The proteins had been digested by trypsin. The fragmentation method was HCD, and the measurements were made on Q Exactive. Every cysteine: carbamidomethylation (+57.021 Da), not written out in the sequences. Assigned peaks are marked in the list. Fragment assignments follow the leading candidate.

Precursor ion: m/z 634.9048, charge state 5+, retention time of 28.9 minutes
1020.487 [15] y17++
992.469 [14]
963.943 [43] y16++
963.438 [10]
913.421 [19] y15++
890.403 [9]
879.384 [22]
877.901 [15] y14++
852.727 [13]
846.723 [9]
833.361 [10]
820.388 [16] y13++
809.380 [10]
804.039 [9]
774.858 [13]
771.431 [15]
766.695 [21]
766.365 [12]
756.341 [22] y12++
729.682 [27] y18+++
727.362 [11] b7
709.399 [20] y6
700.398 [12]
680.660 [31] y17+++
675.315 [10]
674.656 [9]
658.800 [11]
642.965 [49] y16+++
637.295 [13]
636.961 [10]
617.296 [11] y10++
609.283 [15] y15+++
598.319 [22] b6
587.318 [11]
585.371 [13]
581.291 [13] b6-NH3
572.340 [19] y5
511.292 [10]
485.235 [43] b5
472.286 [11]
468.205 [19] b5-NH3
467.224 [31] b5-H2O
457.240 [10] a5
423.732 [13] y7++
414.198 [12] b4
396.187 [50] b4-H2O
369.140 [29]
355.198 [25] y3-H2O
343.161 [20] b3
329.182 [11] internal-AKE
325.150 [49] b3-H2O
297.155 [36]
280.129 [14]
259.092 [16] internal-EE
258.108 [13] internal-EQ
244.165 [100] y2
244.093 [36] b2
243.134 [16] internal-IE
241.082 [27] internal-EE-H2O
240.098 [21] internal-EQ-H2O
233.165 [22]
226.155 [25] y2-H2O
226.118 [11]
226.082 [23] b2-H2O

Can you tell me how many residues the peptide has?
Length: 27 residues.

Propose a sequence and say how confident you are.
ENVAAIEEQFLTADKYDEEEHHAKEPK, probability 99%

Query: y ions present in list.
y2, y5, y6, y7, y10, y12, y13, y14, y15, y16, y17 and y18.

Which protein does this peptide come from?
Transcription antitermination protein NusB (nusB, B6EIA0), residues 29 to 55.

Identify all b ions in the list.
b2, b3, b4, b5, b6 and b7.